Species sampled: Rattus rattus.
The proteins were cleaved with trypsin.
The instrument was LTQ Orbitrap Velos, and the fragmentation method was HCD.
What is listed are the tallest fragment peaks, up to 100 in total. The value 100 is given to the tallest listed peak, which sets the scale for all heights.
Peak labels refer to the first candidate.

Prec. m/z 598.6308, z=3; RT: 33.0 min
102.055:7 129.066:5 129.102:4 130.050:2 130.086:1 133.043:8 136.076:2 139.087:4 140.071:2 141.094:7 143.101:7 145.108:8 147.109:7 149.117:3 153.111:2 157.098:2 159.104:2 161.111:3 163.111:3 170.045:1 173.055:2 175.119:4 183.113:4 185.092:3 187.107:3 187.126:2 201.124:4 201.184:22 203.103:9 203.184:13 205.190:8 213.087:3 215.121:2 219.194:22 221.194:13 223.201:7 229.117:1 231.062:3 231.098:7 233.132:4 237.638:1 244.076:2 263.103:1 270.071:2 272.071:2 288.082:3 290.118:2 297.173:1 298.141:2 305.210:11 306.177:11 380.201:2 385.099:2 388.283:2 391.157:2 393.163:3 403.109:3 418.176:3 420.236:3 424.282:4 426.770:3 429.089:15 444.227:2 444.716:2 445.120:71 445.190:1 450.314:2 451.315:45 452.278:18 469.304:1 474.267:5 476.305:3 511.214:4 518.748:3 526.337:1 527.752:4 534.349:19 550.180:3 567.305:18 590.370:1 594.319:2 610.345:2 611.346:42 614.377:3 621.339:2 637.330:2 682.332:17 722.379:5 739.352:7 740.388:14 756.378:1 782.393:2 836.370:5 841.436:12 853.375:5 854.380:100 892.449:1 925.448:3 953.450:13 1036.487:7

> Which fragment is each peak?
y1: 451.315
y2: 611.346
y2²⁺: 306.177
y3: 740.388
y4: 841.436
b1: 452.278
b2: 567.305
b3: 682.332
b4: 739.352
b5: 854.380
b6: 953.450
y2-NH3: 594.319
y3-H2O: 722.379
b5-H2O: 836.370
b7-H2O: 1036.487
a1: 424.282
a6: 925.448
internal DG: 173.055
internal VT-H2O: 183.113
internal VT: 201.124
internal TE-CO: 203.103
internal TE-H2O: 213.087
internal DD: 231.062
internal TE: 231.098
internal DDG: 288.082
internal DDGD: 403.109
internal DVTE: 445.190
immonium E: 102.055
immonium C(cam): 133.043
whole tag: 305.210

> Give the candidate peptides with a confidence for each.
#1 [iTRAQ8plex]-FDDGDVTEC[Carbamidomethyl]K[iTRAQ8plex] (near certain)

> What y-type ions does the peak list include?
y1, y2, y3 and y4.

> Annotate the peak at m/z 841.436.
m/z 841.436 is y4: the last 4 residues (TECK), charge 1+.

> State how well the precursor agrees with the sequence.
With a calculated m/z of 598.6327, the error comes to -3.2 ppm.